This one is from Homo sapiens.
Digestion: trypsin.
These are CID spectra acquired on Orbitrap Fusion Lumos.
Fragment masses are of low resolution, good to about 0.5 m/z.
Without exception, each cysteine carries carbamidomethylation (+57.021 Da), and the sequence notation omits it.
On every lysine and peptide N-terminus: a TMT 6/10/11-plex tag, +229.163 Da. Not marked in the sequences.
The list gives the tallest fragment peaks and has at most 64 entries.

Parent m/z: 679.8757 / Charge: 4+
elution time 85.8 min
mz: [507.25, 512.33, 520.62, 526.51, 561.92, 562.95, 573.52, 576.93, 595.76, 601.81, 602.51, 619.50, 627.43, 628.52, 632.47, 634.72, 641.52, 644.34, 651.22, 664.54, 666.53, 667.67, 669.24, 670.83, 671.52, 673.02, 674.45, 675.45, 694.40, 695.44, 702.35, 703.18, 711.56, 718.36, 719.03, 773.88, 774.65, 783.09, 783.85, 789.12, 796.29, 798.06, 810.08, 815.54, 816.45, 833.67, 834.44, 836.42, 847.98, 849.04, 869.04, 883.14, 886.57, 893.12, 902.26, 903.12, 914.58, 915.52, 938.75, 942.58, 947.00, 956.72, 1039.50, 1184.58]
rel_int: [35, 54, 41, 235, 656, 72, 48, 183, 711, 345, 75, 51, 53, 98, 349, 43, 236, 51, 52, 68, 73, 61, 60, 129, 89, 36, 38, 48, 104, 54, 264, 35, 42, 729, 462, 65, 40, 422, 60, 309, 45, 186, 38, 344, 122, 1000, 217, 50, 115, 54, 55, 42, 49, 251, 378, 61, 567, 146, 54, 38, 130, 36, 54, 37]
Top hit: ETIELVHTEPTDVAQLPSRVPR
Assignment confidence: confident
Mods: only the fixed ones; Chemical formula: C116[13C]4H199N32[15N]O38; Cleavages seen: 12 of 21; Organism: Homo sapiens; Observed mass: 2715.474 Da; Residues the ladder does not order: E1-I3, P10-T11, V13-A14, P17-R22
Peak labels:
711.56 → y6
561.92 → y10++
619.50 → y11++ +D
718.36 → y13++ +PT
783.09 → y14++ +E
833.67 → y15++ +T
902.26 → y16++ +H
601.81 → y16+++
573.52 → b3 +ETI
702.35 → b4 +E
815.54 → b5 +L
914.58 → b6 +V
526.51 → b7++ +H
576.93 → b8++ +T
641.52 → b9++ +E
798.06 → b12++ +PTD
883.14 → b14++ +VA
947.00 → b15++ +Q
694.40 → y6-NH3
893.12 → y16-H2O++
789.12 → b12-H2O++
695.44 → y6-NH3 iso1
703.18 → b4 iso1
816.45 → b5 iso1
915.52 → b6 iso1